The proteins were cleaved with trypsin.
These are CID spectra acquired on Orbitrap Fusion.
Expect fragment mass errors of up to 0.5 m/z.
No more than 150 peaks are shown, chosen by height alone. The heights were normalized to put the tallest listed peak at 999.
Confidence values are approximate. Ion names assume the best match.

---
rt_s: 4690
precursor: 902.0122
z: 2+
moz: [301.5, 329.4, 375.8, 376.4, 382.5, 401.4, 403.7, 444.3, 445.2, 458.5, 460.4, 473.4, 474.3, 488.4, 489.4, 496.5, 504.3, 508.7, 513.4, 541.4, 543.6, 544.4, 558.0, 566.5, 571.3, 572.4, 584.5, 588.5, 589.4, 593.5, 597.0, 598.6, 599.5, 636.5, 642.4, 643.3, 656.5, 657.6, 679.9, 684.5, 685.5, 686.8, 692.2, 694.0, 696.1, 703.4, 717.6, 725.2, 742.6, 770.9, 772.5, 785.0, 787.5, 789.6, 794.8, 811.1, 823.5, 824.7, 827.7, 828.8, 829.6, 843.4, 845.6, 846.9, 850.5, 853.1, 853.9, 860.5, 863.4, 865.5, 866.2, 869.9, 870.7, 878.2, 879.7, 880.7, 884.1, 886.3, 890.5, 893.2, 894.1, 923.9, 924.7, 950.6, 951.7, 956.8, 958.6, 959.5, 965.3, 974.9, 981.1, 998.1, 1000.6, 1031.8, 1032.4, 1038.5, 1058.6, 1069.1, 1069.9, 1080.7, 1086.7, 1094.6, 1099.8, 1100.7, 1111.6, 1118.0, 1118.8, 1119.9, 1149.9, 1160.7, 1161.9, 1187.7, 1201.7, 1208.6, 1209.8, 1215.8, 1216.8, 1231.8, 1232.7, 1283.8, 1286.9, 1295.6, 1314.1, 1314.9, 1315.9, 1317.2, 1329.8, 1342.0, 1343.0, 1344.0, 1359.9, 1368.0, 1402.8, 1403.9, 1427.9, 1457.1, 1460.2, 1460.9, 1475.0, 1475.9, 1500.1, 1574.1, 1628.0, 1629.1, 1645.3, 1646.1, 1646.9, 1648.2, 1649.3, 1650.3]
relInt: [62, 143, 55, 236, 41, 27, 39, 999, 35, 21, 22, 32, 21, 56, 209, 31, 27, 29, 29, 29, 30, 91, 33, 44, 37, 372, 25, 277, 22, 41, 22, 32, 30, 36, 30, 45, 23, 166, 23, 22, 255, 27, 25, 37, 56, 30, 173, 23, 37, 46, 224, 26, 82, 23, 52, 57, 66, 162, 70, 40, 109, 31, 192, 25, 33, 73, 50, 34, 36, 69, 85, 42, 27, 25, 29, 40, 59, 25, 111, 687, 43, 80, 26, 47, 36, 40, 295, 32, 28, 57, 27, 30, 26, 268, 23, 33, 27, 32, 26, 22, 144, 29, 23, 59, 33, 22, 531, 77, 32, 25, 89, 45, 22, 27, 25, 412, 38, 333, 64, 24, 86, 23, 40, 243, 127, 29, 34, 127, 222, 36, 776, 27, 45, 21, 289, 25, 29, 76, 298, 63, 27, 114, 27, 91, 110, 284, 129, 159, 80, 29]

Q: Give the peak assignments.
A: 301.5 is a1, 329.4 is b1, 376.4 is y1, 444.3 is b2, 445.2 is b2 13C, 489.4 is y2, 544.4 is a3, 572.4 is b3, 588.5 is y3, 589.4 is y3 13C, 657.6 is a4, 685.5 is b4, 717.6 is y4, 772.5 is b5, 829.6 is b6, 845.6 is y5, 893.2 is p-H2O^2, 958.6 is b7, 959.5 is b7 13C, 1031.8 is y7, 1086.7 is b8, 1100.7 is y8-H2O, 1118.8 is y8, 1119.9 is y8 13C, 1187.7 is a9, 1215.8 is b9, 1216.8 is b9 13C, 1231.8 is y9, 1232.7 is y9 13C, 1314.9 is b10, 1315.9 is b10 13C, 1359.9 is y10, 1427.9 is b11, 1475.0 is y11, 1475.9 is y11 13C

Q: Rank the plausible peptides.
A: (+229.16)-VDQLSGEQEVLK(+229.16)
Confidence: confident, 99%

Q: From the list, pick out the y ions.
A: y1, y2, y3, y4, y5, y7, y8, y9, y10 and y11.

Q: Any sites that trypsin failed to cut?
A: No, none.